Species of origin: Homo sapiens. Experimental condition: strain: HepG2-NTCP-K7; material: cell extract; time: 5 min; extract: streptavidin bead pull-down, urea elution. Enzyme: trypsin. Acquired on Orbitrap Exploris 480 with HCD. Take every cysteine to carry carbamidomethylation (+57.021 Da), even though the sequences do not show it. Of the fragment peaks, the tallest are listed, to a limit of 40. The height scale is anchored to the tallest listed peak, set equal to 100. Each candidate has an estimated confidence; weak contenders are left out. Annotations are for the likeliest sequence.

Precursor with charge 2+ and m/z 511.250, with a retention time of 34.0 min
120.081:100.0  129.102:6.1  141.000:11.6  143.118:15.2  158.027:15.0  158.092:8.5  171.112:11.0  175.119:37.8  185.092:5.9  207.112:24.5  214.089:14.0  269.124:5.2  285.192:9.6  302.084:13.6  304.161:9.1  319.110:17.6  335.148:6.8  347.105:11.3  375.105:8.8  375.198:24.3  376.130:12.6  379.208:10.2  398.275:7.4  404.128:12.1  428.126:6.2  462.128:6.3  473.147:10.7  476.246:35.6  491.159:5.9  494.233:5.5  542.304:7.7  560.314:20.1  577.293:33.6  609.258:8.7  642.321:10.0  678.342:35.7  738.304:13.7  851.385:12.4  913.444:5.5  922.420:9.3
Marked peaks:
- 175.119: y_1
- 379.208: y_3
- 494.233: y_4
- 609.258: y_5
- 738.304: y_6
- 851.385: y_7
- 922.420: y_8
- 171.112: b_2
- 158.092: y_1-NH3
- 143.118: a_2
- 120.081: imm(F)
ID: VALEDDGFR
Confidence in the match: firm
Calculated mass: 1020.4876 Da; Bond coverage: 7 of 8; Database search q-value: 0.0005; Source protein: Protein CUSTOS (CUSTOS, Q96C57); Protein's organism: Homo sapiens; Neutral mass: 1020.485 Da; Order not shown by the fragments: G7-F8